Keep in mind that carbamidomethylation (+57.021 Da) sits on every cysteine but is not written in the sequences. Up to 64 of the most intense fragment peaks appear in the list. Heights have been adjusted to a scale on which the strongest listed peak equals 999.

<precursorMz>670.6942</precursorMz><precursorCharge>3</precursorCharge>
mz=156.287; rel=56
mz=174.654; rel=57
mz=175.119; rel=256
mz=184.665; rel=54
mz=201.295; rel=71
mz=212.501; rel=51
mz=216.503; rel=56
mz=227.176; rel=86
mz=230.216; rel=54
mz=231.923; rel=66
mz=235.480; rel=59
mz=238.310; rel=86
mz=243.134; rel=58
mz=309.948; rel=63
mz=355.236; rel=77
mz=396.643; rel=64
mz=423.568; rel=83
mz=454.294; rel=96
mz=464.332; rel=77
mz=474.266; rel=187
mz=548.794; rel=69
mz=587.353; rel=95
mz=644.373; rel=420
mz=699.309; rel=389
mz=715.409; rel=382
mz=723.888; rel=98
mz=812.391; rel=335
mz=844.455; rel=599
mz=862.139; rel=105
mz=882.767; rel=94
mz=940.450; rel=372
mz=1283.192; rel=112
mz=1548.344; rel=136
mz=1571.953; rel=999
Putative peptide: GHFDELIQLLEAGLGLER, 99%
Modified residues: none | Elemental formula: C90H144N24O28 | Calculated monoisotopic mass: 2009.0582 Da | Bonds covered: 9 of 17 | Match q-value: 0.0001 | Measured neutral mass: 2009.061 Da | Order not shown by the fragments: G1-L6, G15-E17
Peaks accounted for:
y1+ 175.12
int LI 227.18
int EL 243.13
int LIQ 355.24
y4+ 474.27
y5+ 587.35
y6+ 644.37
b6+ 699.31
y7+ 715.41
b7+ 812.39
y8+ 844.46
b8+ 940.45

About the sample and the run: The sample comes from Schistosoma mansoni. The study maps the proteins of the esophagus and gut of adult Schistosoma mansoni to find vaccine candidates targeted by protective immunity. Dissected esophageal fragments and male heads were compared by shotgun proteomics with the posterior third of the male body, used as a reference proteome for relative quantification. The sample: material: esophageal fragment; time: adult, 45 days after mouse infection. Digestion was done with trypsin.